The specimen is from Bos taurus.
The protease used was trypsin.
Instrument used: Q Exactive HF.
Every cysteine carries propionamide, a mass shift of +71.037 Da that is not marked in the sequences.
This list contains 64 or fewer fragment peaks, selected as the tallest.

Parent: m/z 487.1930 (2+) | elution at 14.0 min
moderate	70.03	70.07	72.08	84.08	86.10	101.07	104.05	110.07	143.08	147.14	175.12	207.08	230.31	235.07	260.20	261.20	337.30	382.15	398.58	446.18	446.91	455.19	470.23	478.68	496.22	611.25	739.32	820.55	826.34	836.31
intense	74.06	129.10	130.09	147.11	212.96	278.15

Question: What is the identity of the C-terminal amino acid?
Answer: Residue: lysine (K).

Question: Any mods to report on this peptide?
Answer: Yes, the following: oxidation on M1.

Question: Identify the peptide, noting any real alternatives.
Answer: M(+15.99)SQDSMMK 99%

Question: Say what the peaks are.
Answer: y1 147.11; y2 278.15; y4 496.22; y5 611.25; y6 739.32; y7 826.34; b2 235.07; y1-H2O 129.10; y1-NH3 130.09; a2 207.08; precursor-CH4SO²⁺ 455.19; precursor-NH3²⁺ 478.68; immonium K-NH3 84.08; immonium Q 101.07; immonium M 104.05

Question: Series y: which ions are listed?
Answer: y1, y2, y4, y5, y6 and y7.

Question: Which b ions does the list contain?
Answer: b2.

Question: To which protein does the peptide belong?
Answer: DAB adaptor protein 2 (DAB2, F1N371), residues 68 to 75.